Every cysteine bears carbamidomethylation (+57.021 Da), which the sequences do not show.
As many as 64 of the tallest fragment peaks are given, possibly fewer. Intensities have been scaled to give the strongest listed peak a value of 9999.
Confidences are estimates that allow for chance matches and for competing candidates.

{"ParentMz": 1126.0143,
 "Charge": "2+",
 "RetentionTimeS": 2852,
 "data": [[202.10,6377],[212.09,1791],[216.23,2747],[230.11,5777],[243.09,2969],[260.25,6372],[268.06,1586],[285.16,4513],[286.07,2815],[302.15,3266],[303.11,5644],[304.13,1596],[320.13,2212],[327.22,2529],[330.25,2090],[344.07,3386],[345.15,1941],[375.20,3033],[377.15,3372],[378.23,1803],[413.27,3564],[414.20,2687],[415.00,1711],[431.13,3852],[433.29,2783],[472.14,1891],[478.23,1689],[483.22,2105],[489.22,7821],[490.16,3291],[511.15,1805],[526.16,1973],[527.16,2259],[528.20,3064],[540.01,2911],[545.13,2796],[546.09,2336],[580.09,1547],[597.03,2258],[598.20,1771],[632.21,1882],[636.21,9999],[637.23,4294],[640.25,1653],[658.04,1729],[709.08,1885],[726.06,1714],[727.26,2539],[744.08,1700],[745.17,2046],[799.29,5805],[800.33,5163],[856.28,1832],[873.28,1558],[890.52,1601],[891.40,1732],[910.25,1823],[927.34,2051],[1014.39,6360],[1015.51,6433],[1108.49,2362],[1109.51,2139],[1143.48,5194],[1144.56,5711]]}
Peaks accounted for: 636.21 -> y5 | 489.22 -> y4 | 202.10 -> b2 | 260.25 -> y2 | 1014.39 -> y8 | 799.29 -> y6 | 303.11 -> b3 | 1143.48 -> y9 | 285.16 -> b3-H2O | 637.23 -> y5 M+1 | 431.13 -> b4 | 490.16 -> y4 M+1 | 528.20 -> b5-NH3 | 375.20 -> y3 | 243.09 -> y2-NH3 | 545.13 -> b5 | 1108.49 -> b10 | 527.16 -> b5-H2O | 927.34 -> y7 | 632.21 -> b6 | 891.40 -> b8-NH3
Match: SNTQNSEFSLESQYFNDIK
Certainty: high
Competing matches: n/a
Modifications: none; Elemental formula: C97H143N25O37; Source protein: Putative carboxypeptidase YodJ (yodJ, O34866); Protein positions: 54-72; Species: Bacillus subtilis; Residues whose order the peaks leave open: S1-N2, E7-L10, I18-K19

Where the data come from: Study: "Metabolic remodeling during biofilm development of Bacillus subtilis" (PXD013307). Sample species: Bacillus subtilis subsp. subtilis NCIB 3610 = ATCC 6051 = DSM 10. Cleavage enzyme: trypsin. Which fragmentation method? HCD. Low-resolution MS/MS; allow 0.5 m/z on fragment masses.